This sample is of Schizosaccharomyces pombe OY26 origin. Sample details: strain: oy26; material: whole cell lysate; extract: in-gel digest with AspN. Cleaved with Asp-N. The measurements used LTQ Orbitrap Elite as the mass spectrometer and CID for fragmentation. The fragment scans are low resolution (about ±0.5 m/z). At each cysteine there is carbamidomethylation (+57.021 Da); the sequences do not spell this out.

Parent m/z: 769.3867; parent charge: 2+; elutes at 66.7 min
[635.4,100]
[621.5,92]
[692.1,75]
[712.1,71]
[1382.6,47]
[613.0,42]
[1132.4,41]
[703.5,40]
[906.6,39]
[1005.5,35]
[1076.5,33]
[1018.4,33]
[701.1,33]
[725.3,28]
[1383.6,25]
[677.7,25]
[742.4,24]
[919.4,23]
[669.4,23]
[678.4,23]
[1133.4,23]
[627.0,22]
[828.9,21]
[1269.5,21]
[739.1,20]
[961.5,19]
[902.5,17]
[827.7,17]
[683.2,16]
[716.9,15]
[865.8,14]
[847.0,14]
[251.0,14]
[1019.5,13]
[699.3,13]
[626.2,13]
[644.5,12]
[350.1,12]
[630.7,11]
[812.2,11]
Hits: {"DSFVRWQVNHLH": 0.99}
Modifications: none; Precursor error: +0.2 ppm; Species: Schizosaccharomyces pombe; Residues the ladder does not order: S2-F3, V4-Q7
Peaks accounted for: [(712.1, "y11(2+)"), (350.1, "b3"), (919.4, "b7"), (1018.4, "b8"), (1132.4, "b9"), (1269.5, "b10"), (635.4, "b10(2+)"), (1382.6, "b11"), (692.1, "b11(2+)"), (1019.5, "b8+i"), (1133.4, "b9+i"), (1383.6, "b11+i")]